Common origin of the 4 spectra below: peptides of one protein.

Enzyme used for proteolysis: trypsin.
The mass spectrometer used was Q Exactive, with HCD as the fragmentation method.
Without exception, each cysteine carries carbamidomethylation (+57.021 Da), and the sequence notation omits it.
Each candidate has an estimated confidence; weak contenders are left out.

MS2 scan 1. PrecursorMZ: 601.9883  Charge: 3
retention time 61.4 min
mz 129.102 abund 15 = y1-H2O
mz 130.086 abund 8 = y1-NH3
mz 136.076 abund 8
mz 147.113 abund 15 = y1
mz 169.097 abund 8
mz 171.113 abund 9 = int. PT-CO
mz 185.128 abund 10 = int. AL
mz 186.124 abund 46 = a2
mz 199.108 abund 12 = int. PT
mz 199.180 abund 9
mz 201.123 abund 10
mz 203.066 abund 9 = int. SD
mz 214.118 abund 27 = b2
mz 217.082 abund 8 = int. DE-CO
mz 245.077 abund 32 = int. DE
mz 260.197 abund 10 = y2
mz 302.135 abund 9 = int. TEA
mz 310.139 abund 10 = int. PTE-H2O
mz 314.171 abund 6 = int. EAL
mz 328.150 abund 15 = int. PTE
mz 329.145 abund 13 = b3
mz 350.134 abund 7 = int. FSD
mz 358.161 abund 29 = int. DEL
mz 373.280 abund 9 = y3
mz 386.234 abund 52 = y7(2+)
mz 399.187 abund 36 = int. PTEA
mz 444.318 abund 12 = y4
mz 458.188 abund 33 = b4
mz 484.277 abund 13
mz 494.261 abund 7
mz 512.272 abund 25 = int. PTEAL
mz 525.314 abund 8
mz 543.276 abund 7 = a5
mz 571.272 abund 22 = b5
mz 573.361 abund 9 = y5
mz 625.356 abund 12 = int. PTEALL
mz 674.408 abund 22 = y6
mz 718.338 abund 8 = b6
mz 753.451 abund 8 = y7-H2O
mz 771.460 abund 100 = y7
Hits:
1. NVDELFSDIPTEALLK [secure, 99%]

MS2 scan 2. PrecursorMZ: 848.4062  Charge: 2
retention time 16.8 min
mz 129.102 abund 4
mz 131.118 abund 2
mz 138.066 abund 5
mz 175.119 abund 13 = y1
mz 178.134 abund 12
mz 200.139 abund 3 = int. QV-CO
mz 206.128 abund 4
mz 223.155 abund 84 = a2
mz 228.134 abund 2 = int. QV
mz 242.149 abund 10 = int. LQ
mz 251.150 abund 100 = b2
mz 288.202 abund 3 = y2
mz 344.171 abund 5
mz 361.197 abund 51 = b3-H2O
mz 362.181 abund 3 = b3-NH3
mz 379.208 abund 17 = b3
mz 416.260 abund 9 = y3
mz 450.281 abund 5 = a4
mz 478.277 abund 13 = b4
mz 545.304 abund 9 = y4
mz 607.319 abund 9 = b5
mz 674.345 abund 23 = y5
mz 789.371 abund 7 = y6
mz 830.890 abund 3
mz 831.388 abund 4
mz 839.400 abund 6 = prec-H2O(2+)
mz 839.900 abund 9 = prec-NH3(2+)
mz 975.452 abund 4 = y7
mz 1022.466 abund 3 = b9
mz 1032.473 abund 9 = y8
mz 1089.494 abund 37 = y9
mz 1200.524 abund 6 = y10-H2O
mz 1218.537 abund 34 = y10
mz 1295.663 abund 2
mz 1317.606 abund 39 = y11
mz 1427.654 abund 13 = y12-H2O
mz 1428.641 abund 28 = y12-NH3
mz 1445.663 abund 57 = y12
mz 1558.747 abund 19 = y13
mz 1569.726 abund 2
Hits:
1. HLQVEGGWDEEQLR [secure, 99%]

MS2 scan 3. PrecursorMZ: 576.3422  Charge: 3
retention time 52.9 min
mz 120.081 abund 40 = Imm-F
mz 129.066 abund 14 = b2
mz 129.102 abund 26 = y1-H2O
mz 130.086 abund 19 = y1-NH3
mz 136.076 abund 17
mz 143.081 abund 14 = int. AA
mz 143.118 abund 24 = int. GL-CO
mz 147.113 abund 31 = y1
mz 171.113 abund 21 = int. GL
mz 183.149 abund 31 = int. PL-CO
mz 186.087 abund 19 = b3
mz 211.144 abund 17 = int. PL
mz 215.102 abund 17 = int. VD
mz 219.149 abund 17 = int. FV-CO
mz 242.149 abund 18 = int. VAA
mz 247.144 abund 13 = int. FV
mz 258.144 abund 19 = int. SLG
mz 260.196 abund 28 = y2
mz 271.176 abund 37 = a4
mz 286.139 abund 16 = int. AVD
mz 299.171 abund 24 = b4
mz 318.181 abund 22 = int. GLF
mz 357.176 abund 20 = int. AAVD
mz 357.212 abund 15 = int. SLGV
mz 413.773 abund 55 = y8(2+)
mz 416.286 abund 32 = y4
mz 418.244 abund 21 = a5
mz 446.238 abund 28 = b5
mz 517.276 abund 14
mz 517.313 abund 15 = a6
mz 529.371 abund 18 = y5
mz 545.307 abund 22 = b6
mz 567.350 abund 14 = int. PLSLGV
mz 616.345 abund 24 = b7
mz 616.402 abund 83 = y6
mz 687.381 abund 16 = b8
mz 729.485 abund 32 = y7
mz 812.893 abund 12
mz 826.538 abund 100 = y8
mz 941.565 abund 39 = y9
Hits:
1. AGGLFVAAVDPLSLGVLK [secure, 99%]

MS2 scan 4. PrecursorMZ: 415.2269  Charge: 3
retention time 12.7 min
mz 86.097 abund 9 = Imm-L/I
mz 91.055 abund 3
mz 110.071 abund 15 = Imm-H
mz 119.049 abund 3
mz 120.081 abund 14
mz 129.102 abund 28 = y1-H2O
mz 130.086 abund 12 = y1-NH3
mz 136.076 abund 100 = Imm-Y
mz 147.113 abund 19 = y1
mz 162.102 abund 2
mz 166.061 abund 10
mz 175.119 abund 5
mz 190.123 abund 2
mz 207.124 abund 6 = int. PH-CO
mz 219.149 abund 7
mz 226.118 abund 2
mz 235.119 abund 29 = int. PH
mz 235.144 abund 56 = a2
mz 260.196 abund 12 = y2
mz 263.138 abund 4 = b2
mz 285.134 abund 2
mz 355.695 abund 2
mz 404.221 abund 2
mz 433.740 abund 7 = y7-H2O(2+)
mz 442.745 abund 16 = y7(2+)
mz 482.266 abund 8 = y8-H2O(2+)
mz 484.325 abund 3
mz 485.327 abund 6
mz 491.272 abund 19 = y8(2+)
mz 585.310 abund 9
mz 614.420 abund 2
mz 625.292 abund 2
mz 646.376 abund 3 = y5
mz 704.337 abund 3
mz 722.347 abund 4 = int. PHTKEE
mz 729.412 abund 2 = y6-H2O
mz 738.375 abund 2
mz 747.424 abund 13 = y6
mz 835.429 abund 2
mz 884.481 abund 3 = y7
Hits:
1. YVPHTKEEIK [secure, 99%]

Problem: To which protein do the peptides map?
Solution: Probable glycine dehydrogenase (decarboxylating) subunit 1 (gcvPA, B5Y9D4, Coprothermobacter proteolyticus).

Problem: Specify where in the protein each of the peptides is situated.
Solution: YVPHTKEEIK (3-12), NVDELFSDIPTEALLK (22-37), HLQVEGGWDEEQLR (39-52), AGGLFVAAVDPLSLGVLK (229-246).

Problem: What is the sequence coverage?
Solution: Coverage: 58 of 435 residues, 13%.